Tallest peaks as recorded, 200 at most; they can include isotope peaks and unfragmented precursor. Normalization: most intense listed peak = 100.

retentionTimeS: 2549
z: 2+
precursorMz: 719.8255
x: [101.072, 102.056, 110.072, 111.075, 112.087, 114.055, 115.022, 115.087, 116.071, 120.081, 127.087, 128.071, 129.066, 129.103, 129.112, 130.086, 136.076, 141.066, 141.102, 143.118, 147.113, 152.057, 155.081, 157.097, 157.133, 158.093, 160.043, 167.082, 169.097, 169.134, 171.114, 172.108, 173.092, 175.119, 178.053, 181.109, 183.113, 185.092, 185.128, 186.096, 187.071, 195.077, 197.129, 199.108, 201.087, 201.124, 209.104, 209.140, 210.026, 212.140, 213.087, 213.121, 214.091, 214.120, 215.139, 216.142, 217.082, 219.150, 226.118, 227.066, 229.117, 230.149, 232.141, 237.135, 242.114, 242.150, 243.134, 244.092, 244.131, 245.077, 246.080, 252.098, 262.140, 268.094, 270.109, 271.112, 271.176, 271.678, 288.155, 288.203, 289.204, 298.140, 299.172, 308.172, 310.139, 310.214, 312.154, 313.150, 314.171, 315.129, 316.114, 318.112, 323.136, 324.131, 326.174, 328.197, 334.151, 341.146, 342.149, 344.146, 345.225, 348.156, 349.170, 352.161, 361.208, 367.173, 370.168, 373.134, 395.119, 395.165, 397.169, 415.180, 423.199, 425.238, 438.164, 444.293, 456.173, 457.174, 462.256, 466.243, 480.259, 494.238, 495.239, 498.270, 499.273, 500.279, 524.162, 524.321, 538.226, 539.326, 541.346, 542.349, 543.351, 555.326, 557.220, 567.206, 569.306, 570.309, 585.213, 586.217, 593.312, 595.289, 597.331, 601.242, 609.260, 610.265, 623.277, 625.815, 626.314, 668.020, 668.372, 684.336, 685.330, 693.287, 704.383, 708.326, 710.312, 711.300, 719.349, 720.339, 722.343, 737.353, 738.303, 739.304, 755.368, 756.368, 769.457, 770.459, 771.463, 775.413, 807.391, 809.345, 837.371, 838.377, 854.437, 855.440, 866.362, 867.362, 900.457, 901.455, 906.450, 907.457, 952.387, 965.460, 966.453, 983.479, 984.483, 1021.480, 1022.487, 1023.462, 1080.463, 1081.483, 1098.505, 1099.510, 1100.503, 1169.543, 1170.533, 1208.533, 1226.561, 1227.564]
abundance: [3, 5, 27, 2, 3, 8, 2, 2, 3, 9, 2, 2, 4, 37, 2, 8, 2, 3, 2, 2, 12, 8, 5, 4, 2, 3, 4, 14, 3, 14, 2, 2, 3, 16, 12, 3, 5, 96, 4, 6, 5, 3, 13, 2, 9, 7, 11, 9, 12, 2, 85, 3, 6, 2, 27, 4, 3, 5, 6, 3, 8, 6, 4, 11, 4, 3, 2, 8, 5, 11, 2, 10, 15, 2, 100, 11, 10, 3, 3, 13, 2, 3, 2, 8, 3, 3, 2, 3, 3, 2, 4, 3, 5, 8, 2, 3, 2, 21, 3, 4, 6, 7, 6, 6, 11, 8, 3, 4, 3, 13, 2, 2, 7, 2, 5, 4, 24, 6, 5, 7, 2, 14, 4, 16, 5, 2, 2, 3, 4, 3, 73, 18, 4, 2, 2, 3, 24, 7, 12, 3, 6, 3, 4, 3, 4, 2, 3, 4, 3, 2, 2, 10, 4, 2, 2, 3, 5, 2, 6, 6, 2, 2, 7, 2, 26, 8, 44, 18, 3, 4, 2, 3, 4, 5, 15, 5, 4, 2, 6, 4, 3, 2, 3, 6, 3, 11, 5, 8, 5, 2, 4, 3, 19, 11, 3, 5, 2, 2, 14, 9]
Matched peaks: y1 147.113 | y2 262.140 | y3 361.208 | y4 498.270 | y5 569.306 | y6 684.336 | y7 755.368 | y8 854.437 | y9 983.479 | y10 1098.505 | y11 1169.543 | y12 1226.561 | b2 213.087 | b3 270.109 | b4 341.146 | b5 456.173 | b6 585.213 | y1-H2O 129.103 | y1-NH3 130.086 | y2-H2O 244.131 | y4-H2O 480.259 | y7-H2O 737.353 | y10-NH3 1081.483 | b2-H2O 195.077 | b3-H2O 252.098 | b4-H2O 323.136 | b5-H2O 438.164 | b6-H2O 567.206 | a1 114.055 | a2 185.092 | a3 242.114 | a4 313.150 | a6 557.220 | int. AG-CO 101.072 | int. AG 129.066 | int. VA-CO 143.118 | int. VA 171.114 | int. AH-CO 181.109 | int. AD 187.071 | int. EV-CO 201.124 | int. AH 209.104 | int. HV-CO 209.140 | int. DE-CO 217.082 | int. DE-H2O 227.066 | int. EV 229.117 | int. HV 237.135 | int. GAD 244.092 | int. DE 245.077 | int. AHV 308.172 | int. AGAD 315.129 | int. ADE 316.114 | int. DAH 324.131 | int. DEV 344.146 | int. HVD 352.161 | int. GADE 373.134 | int. ADAH 395.165 | int. ADEV 415.180 | int. DAHV 423.199 | imm. E 102.056 | imm. H 110.072 | imm. H M+1 111.075 | a2 M+1 186.096 | b2 M+1 214.091 | int. DE M+1 246.080 | b3 M+1 271.112 | b4 M+1 342.149 | b5 M+1 457.174 | y4 M+1 499.273 | y4 M+2 500.279 | y5 M+1 570.309 | b6 M+1 586.217 | y7 M+1 756.368 | y8 M+1 855.440 | y9 M+1 984.483 | y10 M+1 1099.510 | y12 M+1 1227.564
Assignment: (+26.02)-DAGADEVADAHVDK (prob. 85%); alternatively something unlisted (prob. 15%)
Theoretical neutral mass: 1437.6372 Da | Error: -0.5 ppm | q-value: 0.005 | Source protein: Extracellular solute-binding protein, family protein 5, putative (MSMEG_0643, A0QQ65) | Location: 243-256 | Protein's organism: Mycolicibacterium smegmatis | Measured neutral mass: 1437.636 Da | Order taken from the database: D1-A2

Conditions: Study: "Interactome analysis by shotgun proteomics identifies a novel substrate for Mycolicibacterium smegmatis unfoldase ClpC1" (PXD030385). The sample material stems from Mycolicibacterium smegmatis MC2 155. Interactome of the ClpC1 unfoldase in Mycolicibacterium smegmatis was profiled by co-immunoprecipitation of FLAG-tagged ClpC1 constructs and LC-MS/MS. Constructs were wild type, a Walker B trap mutant, the N-terminal domain only and the core without the N-terminal domain, with an empty-vector control, in biological triplicates. Experimental condition: strain: MC2155; treatment: anti-FLAG co-immunoprecipitation. The peptides result from digestion with trypsin. What were the spectra measured on? Q Exactive.